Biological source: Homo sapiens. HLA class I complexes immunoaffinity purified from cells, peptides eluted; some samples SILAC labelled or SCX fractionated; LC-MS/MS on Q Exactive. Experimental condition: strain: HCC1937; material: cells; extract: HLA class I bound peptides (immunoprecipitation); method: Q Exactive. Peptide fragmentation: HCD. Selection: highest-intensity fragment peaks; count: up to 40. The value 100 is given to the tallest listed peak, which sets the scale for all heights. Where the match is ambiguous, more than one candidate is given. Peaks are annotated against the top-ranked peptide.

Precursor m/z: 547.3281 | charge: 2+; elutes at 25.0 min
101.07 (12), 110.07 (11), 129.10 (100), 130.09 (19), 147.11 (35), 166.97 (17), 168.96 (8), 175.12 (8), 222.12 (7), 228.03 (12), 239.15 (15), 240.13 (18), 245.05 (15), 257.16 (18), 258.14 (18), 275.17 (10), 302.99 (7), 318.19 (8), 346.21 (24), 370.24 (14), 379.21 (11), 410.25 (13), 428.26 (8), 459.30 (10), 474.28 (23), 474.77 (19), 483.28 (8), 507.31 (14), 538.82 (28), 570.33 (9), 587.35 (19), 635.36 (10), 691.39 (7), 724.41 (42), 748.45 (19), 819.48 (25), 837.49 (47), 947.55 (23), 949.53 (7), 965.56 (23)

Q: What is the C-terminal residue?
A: Lysine [K].

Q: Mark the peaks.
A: 147.11 -> y1 +K, 275.17 -> y2 +Q, 346.21 -> y3 +A, 459.30 -> y4 +I, 587.35 -> y5 +Q, 724.41 -> y6 +H, 837.49 -> y7 +I, 965.56 -> y8 +Q, 483.28 -> y8^2, 257.16 -> b2 +KQ, 370.24 -> b3 +I, 635.36 -> b5 +HQ, 318.19 -> b5^2, 748.45 -> b6 +I, 819.48 -> b7 +A, 410.25 -> b7^2, 947.55 -> b8 +Q, 474.28 -> b8^2, 129.10 -> y1-H2O, 130.09 -> y1-NH3, 258.14 -> y2-NH3, 570.33 -> y5-NH3, 474.77 -> y8-NH3^2, 239.15 -> b2-H2O, 240.13 -> b2-NH3, 538.82 -> parent-NH3^2, 379.21 -> internal QIH, 101.07 -> imm Q, 110.07 -> imm H

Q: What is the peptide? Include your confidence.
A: KQIHQIAQK (confidence 99%)

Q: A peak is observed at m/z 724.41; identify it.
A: The peak at m/z 724.41 belongs to y6, i.e. the last 6 residues (HQIAQK), charge 1+.

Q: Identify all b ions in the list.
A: b2, b3, b5, b6, b7 and b8.